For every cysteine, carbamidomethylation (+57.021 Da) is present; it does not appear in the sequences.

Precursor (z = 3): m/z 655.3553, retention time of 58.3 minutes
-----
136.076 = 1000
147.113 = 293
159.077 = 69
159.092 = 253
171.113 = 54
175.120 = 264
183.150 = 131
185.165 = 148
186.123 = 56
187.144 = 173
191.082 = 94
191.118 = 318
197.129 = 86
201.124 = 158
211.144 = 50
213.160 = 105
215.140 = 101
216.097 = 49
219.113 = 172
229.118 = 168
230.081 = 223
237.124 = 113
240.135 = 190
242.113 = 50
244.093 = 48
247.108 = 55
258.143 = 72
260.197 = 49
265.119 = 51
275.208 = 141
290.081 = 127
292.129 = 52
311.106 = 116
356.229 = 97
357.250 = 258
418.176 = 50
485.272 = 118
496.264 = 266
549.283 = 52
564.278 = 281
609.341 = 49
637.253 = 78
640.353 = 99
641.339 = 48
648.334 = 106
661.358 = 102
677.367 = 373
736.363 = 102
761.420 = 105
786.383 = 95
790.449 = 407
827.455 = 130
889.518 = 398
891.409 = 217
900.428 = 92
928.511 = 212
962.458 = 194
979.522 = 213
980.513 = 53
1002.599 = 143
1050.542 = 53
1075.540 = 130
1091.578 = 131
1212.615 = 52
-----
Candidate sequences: {"GAKVEYQDALVLLCEKK": "very high"}
Formula: C87H146N22O27S
Monoisotopic mass: 1963.0448 Da
Matched intensity: 50%
Backbone bonds with an ion: 10 of 16
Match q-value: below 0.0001
Protein: Heat shock protein 60 (DPMN_062056, A0A9D4HIY9)
Location: 239-255
Protein's organism: Dreissena polymorpha
Precursor neutral mass: 1963.044 Da
Order not shown by the fragments: G1-V4, Q7-A9, C14-E15
Peak identities:
y1	147.113
y2	275.208
y4	564.278
y5	677.367
y6	790.449
y7	889.518
y8	1002.599
b4	356.229
b5	485.272
b6	648.334
b9	962.458
b10	1075.540
b3-NH3	240.135
internal-LV-CO	185.165
internal-VE-CO	201.124
internal-LV	213.160
internal-QD-CO	216.097
internal-VE	229.118
internal-QD	244.093
internal-EK	258.143
internal-CE	290.081
internal-YQ	292.129
internal-CEK	418.176
imm(Y)	136.076

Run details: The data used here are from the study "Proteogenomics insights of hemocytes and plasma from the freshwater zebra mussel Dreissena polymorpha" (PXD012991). The biological source of the sample is Dreissena polymorpha. Enzymatic digestion was performed using trypsin. What were the spectra measured on? Q Exactive.